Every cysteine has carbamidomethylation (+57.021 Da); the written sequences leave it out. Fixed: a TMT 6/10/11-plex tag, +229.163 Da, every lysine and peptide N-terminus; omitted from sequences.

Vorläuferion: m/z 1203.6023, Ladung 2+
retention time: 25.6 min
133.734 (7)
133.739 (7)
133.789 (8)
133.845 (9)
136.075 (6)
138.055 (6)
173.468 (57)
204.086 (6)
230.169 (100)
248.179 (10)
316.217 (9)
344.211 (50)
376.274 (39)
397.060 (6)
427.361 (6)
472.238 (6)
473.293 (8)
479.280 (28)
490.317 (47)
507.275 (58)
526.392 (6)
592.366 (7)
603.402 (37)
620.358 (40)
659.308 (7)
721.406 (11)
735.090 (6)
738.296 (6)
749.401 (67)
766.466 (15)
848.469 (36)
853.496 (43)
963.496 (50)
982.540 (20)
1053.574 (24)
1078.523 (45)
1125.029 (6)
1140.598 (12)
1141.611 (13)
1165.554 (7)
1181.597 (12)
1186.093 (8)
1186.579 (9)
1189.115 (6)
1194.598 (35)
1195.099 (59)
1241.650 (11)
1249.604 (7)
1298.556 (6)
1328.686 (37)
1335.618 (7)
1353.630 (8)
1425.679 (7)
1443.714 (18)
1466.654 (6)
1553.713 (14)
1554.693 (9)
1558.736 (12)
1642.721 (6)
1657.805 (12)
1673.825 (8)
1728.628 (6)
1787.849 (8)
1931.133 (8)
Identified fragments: 376.274: y1; 490.317: y2; 603.402: y3; 766.466: y4; 853.496: y5; 982.540: y6; 1053.574: y7; 1140.598: y8; 1241.650: y9; 1328.686: y10; 1443.714: y11; 1558.736: y12; 1657.805: y13; 344.211: b1; 507.275: b2; 620.358: b3; 749.401: b4; 848.469: b5; 963.496: b6; 1078.523: b7; 1165.554: b8; 1353.630: b10; 1553.713: b12; 473.293: y2-NH3; 1335.618: b10-H2O; 316.217: a1; 479.280: a2; 592.366: a3; 721.406: a4; 1194.598: prec-H2O²⁺; 1195.099: prec-NH3²⁺; 136.075: imm(Y); 230.169: whole tag; 1141.611: y8 isotope
Peptide: NYLEVDDSTSAESYLNK, probability 99%
Modified residues: only the fixed ones; Formula: C99[13C]8H166N22[15N]2O38; Monoisotopic mass: 2405.2004 Da; Mass error: -4.3 ppm; Explained intensity: 79%; Bond coverage: 16 of 16; Neutral mass: 2405.190 Da; Order not shown by the fragments: none

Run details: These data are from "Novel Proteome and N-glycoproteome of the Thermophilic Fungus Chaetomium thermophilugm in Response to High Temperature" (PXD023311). Origin (species): Thermochaetoides thermophila. enzyme=trypsin. Spectra were recorded on Q Exactive Plus using HCD fragmentation.